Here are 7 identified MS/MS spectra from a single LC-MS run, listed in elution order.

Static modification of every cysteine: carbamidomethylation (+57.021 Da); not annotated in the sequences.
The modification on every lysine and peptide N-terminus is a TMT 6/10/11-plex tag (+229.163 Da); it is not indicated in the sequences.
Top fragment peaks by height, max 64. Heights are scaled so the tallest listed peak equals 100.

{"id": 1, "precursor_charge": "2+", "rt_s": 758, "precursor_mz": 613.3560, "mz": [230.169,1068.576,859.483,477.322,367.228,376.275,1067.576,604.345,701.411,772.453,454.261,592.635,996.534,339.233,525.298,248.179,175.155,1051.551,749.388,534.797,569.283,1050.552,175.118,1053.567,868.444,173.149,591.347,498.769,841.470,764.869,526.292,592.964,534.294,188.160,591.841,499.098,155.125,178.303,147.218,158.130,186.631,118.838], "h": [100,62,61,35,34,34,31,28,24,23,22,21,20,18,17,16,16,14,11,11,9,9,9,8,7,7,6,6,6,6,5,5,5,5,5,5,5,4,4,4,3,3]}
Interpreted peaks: y1 = 376.275, y2 = 477.322, y4 = 701.411, y5 = 772.453, y6 = 859.483, b1 = 367.228, b2 = 454.261, b3 = 525.298, b5 = 749.388, y6-H2O = 841.470, a1 = 339.233, parent-H2O++ = 604.345, whole tag = 230.169
Top hit: HSASHTK, 0.95

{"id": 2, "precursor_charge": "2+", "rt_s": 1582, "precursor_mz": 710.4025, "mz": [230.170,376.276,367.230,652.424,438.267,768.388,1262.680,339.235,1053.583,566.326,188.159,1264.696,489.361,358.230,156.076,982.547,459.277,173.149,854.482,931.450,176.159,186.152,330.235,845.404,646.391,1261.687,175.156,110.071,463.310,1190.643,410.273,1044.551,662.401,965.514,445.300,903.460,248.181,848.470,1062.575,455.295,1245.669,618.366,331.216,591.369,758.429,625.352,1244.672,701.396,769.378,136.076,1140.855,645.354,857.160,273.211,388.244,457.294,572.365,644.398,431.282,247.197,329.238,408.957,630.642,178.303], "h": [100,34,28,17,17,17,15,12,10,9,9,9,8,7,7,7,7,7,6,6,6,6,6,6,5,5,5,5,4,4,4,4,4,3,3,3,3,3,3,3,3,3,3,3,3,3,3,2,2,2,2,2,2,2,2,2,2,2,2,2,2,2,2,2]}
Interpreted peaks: y1 = 376.276, y2 = 489.361, y3 = 652.424, y5 = 854.482, y6 = 982.547, y7 = 1053.583, b1 = 367.230, b2 = 438.267, b3 = 566.326, b5 = 768.388, b6 = 931.450, y6-NH3 = 965.514, a1 = 339.235, a2 = 410.273, a6 = 903.460, parent-H2O++ = 701.396, Imm-H = 110.071, Imm-Y = 136.076, whole tag = 230.170
Top hit: HAQSDYLK, 0.99

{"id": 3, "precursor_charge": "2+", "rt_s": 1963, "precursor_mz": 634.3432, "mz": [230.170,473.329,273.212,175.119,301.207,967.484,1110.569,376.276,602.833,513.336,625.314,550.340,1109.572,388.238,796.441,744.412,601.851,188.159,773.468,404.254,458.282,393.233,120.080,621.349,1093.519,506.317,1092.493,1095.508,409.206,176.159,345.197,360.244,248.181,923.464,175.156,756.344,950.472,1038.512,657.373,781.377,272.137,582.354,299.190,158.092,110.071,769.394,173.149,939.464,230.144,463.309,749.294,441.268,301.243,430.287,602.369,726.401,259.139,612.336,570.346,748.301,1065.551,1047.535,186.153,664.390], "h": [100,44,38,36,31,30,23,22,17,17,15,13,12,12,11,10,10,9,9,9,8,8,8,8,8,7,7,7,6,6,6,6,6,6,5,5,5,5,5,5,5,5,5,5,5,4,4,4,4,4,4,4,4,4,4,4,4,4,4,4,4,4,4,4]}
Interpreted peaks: y1 = 175.119, y7 = 769.394, y9 = 967.484, b1 = 301.207, b4 = 570.346, b5 = 657.373, b6 = 744.412, y1-NH3 = 158.092, y2-NH3 = 259.139, b6-H2O = 726.401, a1 = 273.212, Imm-F = 120.080, whole tag = 230.170
Top hit: APTASSFTTR, 0.99

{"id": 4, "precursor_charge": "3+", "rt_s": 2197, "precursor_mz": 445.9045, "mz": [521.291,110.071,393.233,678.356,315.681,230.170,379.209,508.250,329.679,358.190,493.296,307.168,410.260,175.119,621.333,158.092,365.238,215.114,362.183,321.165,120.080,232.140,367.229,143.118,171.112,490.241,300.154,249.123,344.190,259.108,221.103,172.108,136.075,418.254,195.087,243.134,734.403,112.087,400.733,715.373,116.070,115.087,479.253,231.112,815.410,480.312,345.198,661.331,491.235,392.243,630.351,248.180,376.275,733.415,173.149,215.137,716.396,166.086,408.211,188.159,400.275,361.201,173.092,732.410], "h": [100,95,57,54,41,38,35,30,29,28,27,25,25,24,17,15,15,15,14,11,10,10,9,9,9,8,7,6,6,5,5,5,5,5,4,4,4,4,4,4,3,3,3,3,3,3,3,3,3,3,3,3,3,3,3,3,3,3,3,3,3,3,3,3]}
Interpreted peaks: y1 = 175.119, y2 = 232.140, y3 = 379.209, y4 = 508.250, y5 = 621.333, y6 = 678.356, y7 = 815.410, y7++ = 408.211, b1 = 393.233, b2 = 521.291, b3++ = 329.679, b4 = 715.373, b4++ = 358.190, b6++ = 479.253, y1-NH3 = 158.092, y2-NH3 = 215.114, y3-NH3 = 362.183, y4-H2O = 490.241, y6-NH3 = 661.331, b3-NH3++ = 321.165, a1 = 365.238, a2 = 493.296, a3 = 630.351, internal GL-CO = 143.118, internal GL = 171.112, internal HG = 195.087, internal LE-CO = 215.137, internal LE = 243.134, internal GLE = 300.154, Imm-H = 110.071, Imm-R-NH3 = 112.087, Imm-F = 120.080, Imm-Y = 136.075, whole tag = 230.170
Top hit: YQHGLEFGR, 0.99

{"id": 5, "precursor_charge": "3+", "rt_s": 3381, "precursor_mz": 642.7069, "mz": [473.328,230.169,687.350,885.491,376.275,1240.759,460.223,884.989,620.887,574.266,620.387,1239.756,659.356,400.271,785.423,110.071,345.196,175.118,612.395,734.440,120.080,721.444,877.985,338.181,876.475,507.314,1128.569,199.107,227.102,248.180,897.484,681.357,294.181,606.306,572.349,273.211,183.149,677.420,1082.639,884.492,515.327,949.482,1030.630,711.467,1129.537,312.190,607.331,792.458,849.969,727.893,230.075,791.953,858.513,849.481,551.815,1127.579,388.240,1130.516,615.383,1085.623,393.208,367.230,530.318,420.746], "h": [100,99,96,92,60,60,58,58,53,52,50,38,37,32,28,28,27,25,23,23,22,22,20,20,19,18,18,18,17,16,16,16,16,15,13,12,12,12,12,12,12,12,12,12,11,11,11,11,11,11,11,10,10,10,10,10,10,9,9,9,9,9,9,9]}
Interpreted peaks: y1 = 376.275, y2 = 473.328, y5++ = 400.271, y9 = 1239.756, y9++ = 620.387, b1 = 345.196, b2 = 460.223, b3 = 574.266, b4 = 687.350, b6 = 897.484, b8 = 1127.579, y4-NH3 = 711.467, a4 = 659.356, internal PLT-H2O = 294.181, internal PLT = 312.190, whole tag = 230.169, y9++ isotope = 620.887
Top hit: DDNLPLTEAVRPK, 0.99

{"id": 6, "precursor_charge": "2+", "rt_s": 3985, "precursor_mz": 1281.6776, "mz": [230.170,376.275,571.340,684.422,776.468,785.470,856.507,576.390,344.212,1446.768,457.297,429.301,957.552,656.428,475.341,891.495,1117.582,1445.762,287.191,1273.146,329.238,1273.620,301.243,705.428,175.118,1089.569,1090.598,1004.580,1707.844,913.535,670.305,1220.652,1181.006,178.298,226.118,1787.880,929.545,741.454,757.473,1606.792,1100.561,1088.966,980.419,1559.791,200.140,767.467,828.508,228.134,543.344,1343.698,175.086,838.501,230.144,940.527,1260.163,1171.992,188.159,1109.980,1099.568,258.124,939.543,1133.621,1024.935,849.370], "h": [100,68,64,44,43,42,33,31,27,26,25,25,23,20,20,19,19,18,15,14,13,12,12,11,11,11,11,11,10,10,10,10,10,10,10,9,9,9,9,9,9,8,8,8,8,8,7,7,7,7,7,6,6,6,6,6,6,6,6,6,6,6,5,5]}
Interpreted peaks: y1 = 376.275, y2 = 475.341, y3 = 576.390, y4 = 705.428, y5 = 776.468, y6 = 891.495, y7 = 1004.580, y8 = 1133.621, y9 = 1220.652, y11 = 1445.762, b1 = 287.191, b2 = 344.212, b3 = 457.297, b4 = 571.340, b5 = 684.422, b6 = 785.470, b7 = 856.507, b8 = 957.552, b9 = 1117.582, b7-H2O = 838.501, b8-H2O = 939.543, b8-NH3 = 940.527, b9-H2O = 1099.568, b9-NH3 = 1100.561, a3 = 429.301, a4 = 543.344, a5 = 656.428, a6 = 757.473, a7 = 828.508, internal IN-CO = 200.140, internal PQ = 226.118, internal IN = 228.134, internal PQSELD = 670.305, whole tag = 230.170, y11 isotope = 1446.768
Top hit: GGINLTATCPQSELDAETVK, 0.99

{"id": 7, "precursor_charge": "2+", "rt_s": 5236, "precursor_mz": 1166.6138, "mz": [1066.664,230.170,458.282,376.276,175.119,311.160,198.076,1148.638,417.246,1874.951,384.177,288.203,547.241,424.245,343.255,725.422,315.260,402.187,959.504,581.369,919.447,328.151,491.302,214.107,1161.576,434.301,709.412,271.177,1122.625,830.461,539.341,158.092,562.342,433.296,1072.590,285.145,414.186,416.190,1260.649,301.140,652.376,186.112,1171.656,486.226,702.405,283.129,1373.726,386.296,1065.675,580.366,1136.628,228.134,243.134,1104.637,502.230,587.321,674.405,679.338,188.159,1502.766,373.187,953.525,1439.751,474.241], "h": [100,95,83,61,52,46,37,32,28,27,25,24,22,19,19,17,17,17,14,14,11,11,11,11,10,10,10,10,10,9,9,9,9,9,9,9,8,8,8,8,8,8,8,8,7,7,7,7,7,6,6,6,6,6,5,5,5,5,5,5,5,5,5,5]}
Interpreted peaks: y1 = 175.119, y2 = 288.203, y3 = 417.246, y8 = 919.447, y10 = 1161.576, y11 = 1260.649, y12 = 1373.726, y13 = 1502.766, y16 = 1874.951, b1 = 343.255, b2 = 458.282, b4 = 702.405, b5 = 830.461, b6 = 959.504, b7 = 1072.590, b8 = 1171.656, y1-NH3 = 158.092, y2-NH3 = 271.177, a1 = 315.260, a4 = 674.405, internal PFQ = 373.187, internal PFQE = 502.230, whole tag = 230.170
Top hit: LDPFQELVLESNSVDELR, 0.99

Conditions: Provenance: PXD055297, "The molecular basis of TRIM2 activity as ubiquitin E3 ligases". Organisms in this study: Homo sapiens and Mus musculus. Conditions of this sample: method: TMT isobaric labelling, high pH reversed-phase fractionation, nanoLC-MS/MS DDA; fraction: fraction 10. Digestion of the proteins employed trypsin. Dissociation method: HCD.